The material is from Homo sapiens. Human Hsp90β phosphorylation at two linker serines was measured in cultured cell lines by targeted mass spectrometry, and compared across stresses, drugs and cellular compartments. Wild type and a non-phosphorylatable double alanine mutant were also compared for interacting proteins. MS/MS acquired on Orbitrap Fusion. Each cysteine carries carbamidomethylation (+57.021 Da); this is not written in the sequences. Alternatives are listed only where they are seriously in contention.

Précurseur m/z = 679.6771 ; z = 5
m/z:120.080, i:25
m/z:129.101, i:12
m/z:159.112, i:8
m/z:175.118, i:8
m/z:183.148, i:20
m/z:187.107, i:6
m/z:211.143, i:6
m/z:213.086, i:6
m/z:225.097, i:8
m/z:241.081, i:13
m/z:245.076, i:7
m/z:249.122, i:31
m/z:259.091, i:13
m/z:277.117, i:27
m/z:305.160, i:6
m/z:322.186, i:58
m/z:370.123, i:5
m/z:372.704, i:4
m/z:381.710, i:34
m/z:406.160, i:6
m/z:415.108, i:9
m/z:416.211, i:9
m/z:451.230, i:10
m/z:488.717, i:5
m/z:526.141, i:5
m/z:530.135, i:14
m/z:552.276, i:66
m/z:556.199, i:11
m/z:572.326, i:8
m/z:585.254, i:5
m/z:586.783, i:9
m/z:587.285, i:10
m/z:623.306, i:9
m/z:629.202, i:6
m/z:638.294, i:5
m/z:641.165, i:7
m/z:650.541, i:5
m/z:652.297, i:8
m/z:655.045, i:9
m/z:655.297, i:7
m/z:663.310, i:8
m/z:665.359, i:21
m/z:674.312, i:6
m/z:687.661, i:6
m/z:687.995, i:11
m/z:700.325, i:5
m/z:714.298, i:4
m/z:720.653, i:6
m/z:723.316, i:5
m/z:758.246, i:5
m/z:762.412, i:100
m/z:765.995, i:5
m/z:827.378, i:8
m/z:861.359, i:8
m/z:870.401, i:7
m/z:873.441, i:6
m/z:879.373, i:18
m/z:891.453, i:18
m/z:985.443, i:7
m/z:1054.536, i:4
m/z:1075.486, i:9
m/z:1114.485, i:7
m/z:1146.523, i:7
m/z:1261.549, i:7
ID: FEEESKEPVADEEEEDS[Phospho]DDDVEPITEFR
Match probability: 0.99
Competing matches: none in contention
Mods: phosphorylation on S17
Elemental formula: C139H205N32O65P
Calculated monoisotopic mass: 3393.3457 Da
Bond coverage: 14 of 27
Protein: Methylosome subunit pICln (CLNS1A, P54105)
Location: 86-113
Organism: Homo sapiens
Precursor neutral mass: 3393.349 Da
Order not shown by the fragments: F1-E2, E4-E7, E12-V21
Fragment assignments:
m/z:120.080, i:25, ann:immonium F
m/z:129.101, i:12, ann:n/a
m/z:159.112, i:8, ann:n/a
m/z:175.118, i:8, ann:y(1)
m/z:183.148, i:20, ann:internal PI-CO
m/z:187.107, i:6, ann:n/a
m/z:211.143, i:6, ann:internal PI
m/z:213.086, i:6, ann:n/a
m/z:225.097, i:8, ann:n/a
m/z:241.081, i:13, ann:internal EE-H2O
m/z:245.076, i:7, ann:internal DE
m/z:249.122, i:31, ann:a(2)
m/z:259.091, i:13, ann:internal EE
m/z:277.117, i:27, ann:b(2)
m/z:305.160, i:6, ann:y(2)-NH3
m/z:322.186, i:58, ann:y(2)
m/z:370.123, i:5, ann:n/a
m/z:372.704, i:4, ann:y(6)-H2O++
m/z:381.710, i:34, ann:y(6)++
m/z:406.160, i:6, ann:b(3)
m/z:415.108, i:9, ann:n/a
m/z:416.211, i:9, ann:n/a
m/z:451.230, i:10, ann:y(3)
m/z:488.717, i:5, ann:b(8)++
m/z:526.141, i:5, ann:n/a
m/z:530.135, i:14, ann:n/a
m/z:552.276, i:66, ann:y(4)
m/z:556.199, i:11, ann:n/a
m/z:572.326, i:8, ann:n/a
m/z:585.254, i:5, ann:n/a
m/z:586.783, i:9, ann:n/a
m/z:587.285, i:10, ann:n/a
m/z:623.306, i:9, ann:n/a
m/z:629.202, i:6, ann:n/a
m/z:638.294, i:5, ann:n/a
m/z:641.165, i:7, ann:n/a
m/z:650.541, i:5, ann:n/a
m/z:652.297, i:8, ann:n/a
m/z:655.045, i:9, ann:n/a
m/z:655.297, i:7, ann:n/a
m/z:663.310, i:8, ann:n/a
m/z:665.359, i:21, ann:y(5)
m/z:674.312, i:6, ann:n/a
m/z:687.661, i:6, ann:n/a
m/z:687.995, i:11, ann:n/a
m/z:700.325, i:5, ann:n/a
m/z:714.298, i:4, ann:n/a
m/z:720.653, i:6, ann:n/a
m/z:723.316, i:5, ann:n/a
m/z:758.246, i:5, ann:n/a
m/z:762.412, i:100, ann:y(6)
m/z:765.995, i:5, ann:n/a
m/z:827.378, i:8, ann:n/a
m/z:861.359, i:8, ann:b(7)-H2O
m/z:870.401, i:7, ann:n/a
m/z:873.441, i:6, ann:y(7)-H2O
m/z:879.373, i:18, ann:b(7)
m/z:891.453, i:18, ann:y(7)
m/z:985.443, i:7, ann:n/a
m/z:1054.536, i:4, ann:n/a
m/z:1075.486, i:9, ann:b(9)
m/z:1114.485, i:7, ann:n/a
m/z:1146.523, i:7, ann:b(10)
m/z:1261.549, i:7, ann:b(11)